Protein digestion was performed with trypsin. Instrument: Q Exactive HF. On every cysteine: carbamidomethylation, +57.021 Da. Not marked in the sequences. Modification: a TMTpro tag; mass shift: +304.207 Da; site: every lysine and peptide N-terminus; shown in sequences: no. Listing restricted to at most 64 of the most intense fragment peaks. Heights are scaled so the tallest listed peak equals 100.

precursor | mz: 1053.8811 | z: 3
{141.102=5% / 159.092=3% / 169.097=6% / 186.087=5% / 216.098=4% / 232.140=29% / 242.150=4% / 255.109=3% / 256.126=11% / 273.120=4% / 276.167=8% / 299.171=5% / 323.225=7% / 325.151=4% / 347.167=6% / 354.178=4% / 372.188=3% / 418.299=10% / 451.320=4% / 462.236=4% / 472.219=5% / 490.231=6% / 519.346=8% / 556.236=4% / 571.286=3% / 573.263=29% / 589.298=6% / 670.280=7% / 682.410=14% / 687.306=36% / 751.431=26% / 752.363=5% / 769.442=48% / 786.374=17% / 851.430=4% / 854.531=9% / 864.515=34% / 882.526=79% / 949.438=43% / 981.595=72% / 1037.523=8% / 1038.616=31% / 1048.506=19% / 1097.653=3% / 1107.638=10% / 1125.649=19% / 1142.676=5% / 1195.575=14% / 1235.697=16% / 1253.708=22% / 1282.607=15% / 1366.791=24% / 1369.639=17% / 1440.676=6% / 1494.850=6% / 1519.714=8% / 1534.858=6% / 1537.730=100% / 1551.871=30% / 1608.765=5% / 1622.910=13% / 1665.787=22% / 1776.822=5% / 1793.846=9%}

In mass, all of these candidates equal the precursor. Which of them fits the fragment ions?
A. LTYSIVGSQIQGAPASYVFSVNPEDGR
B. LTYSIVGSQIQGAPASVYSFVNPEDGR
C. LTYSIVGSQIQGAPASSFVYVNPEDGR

C, i.e. LTYSIVGSQIQGAPASSFVYVNPEDGR.

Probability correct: 99%
Peak labels:
ion	m/z
int AP-CO	141.10
int AP	169.10
int QG	186.09
int SQ	216.10
y2	232.14
int QI	242.15
int GSQ-H2O	255.11
int GSQ	273.12
int IQG	299.17
y3	347.17
int QGAP	354.18
int VGSQ	372.19
b1	418.30
int PASSF	490.23
b2	519.35
y5-NH3	556.24
y5	573.26
int PASSFV	589.30
y6-NH3	670.28
b3	682.41
y6	687.31
b4-H2O	751.43
b4	769.44
y7	786.37
a5	854.53
b5-H2O	864.52
b5	882.53
y8	949.44
b6	981.60
b7	1038.62
y9	1048.51
a8	1097.65
b8-H2O	1107.64
b8	1125.65
y10	1195.58
b9-H2O	1235.70
b9	1253.71
y11	1282.61
b10	1366.79
y12	1369.64
y13	1440.68
b11	1494.85
y14-H2O	1519.71
b12-NH3	1534.86
y14	1537.73
b12	1551.87
y15	1608.77
b13	1622.91
y16	1665.79
y17-NH3	1776.82
y17	1793.85